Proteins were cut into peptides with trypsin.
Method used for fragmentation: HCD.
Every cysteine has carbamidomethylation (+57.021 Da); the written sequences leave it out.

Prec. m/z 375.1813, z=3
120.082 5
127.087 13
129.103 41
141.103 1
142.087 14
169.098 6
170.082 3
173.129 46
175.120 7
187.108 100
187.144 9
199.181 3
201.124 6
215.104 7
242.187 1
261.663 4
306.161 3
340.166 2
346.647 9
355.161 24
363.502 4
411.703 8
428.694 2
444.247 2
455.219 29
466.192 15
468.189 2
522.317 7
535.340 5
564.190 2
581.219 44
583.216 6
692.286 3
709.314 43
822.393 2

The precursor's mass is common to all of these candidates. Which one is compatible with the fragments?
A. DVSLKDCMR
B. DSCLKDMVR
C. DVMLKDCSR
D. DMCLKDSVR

A. Matched b and y ion counts: 10 for A, 1 for B, 3 for C and 1 for D.

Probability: 99%
Peaks accounted for: 175.12 [y_1 +R]; 306.16 [y_2 +M]; 466.19 [y_3 +C]; 581.22 [y_4 +D]; 709.31 [y_5 +K]; 355.16 [y_5(2+)]; 822.39 [y_6 +L]; 411.70 [y_6(2+)]; 455.22 [y_7(2+) +S]; 215.10 [b_2 +DV]; 564.19 [y_4-17]; 692.29 [y_5-17]; 346.65 [y_5-17(2+)]; 187.11 [a_2]; 173.13 [int(SL-28)]; 201.12 [int(SL)]; 242.19 [int(LK)]; 444.25 [int(SLKD)]